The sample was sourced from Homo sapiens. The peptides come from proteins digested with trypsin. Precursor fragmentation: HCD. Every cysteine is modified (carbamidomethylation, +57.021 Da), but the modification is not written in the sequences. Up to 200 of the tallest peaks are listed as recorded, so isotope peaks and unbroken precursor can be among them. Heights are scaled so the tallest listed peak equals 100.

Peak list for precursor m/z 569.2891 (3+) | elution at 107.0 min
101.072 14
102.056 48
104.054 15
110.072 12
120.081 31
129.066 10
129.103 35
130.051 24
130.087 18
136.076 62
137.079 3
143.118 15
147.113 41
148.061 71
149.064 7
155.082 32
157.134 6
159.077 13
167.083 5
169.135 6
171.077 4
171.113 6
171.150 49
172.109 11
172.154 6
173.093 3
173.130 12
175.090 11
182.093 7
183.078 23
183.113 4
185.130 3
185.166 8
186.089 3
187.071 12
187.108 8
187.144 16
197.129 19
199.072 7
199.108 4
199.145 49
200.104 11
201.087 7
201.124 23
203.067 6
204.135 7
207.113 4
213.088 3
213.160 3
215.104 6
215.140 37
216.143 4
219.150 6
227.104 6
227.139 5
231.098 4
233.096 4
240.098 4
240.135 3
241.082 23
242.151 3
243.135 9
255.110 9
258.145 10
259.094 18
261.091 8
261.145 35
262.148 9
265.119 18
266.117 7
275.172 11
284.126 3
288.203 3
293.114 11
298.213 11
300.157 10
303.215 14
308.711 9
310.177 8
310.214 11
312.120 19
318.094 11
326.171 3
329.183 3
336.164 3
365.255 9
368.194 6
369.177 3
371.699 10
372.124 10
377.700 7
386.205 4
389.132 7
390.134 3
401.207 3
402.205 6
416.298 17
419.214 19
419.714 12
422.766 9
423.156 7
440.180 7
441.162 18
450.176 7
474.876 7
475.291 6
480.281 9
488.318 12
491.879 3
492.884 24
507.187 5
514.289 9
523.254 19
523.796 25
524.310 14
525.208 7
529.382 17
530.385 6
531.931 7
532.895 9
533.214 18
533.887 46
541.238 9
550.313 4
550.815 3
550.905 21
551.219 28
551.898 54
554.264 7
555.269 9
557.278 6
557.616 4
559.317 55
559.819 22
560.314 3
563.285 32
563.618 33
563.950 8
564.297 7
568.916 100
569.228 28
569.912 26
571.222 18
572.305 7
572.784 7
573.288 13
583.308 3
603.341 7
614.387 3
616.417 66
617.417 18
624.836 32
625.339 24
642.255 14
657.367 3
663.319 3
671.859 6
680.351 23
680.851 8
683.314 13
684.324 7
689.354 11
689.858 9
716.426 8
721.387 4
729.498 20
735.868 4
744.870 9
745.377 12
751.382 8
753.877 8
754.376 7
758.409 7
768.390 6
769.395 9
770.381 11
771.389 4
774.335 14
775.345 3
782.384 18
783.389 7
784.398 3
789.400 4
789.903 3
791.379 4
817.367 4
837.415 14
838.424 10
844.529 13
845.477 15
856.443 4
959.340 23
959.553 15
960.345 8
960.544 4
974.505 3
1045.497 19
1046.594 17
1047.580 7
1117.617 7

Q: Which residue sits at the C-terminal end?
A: Lysine [K].

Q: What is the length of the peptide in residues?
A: Residue count: 15.

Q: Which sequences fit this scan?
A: QAEEMASDDLSLIRK, secure

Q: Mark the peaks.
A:
- a1, 101.072
- immonium E, 102.056
- immonium M, 104.054
- y1-H2O, 129.103
- y1-NH3, 130.087
- y1, 147.113
- a2, 172.109
- b2-H2O, 182.093
- b2-NH3, 183.078
- b2, 200.104
- y2, 303.215
- y5²⁺, 308.711
- b3-NH3, 312.120
- internal SDD, 318.094
- y6²⁺, 365.255
- internal EEM-H2O, 372.124
- internal ASDD, 389.132
- internal EEM, 390.134
- y3, 416.298
- y7²⁺, 422.766
- b4-H2O, 440.180
- b4-NH3, 441.162
- y8²⁺, 480.281
- y9²⁺, 523.796
- y4, 529.382
- y4 M+1, 530.385
- y10-H2O²⁺, 550.313
- y10-H2O²⁺ M+1, 550.815
- y10²⁺, 559.317
- y10²⁺ M+1, 559.819
- prec-H2O³⁺, 563.285
- prec-H2O³⁺ M+1, 563.618
- prec-H2O³⁺ M+2, 563.950
- b5-H2O, 571.222
- y5, 616.417
- y5 M+1, 617.417
- y11²⁺, 624.836
- y11²⁺ M+1, 625.339
- b6-H2O, 642.255
- y12-H2O²⁺, 680.351
- y12-H2O²⁺ M+1, 680.851
- y12²⁺, 689.354
- y12²⁺ M+1, 689.858
- y6, 729.498
- y13-H2O²⁺, 744.870
- y13-H2O²⁺ M+1, 745.377
- y13²⁺, 753.877
- y13²⁺ M+1, 754.376
- y14²⁺, 789.400
- y14²⁺ M+1, 789.903
- y7, 844.529
- b9-H2O, 959.340
- y8, 959.553
- b9-H2O M+1, 960.345
- y9, 1046.594
- y10, 1117.617

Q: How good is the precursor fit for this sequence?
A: Theoretical m/z 569.2857; mass error +6.0 ppm.

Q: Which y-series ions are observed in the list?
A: y1, y2, y3, y4, y5, y6, y7, y8, y9, y10, y11, y12, y13 and y14.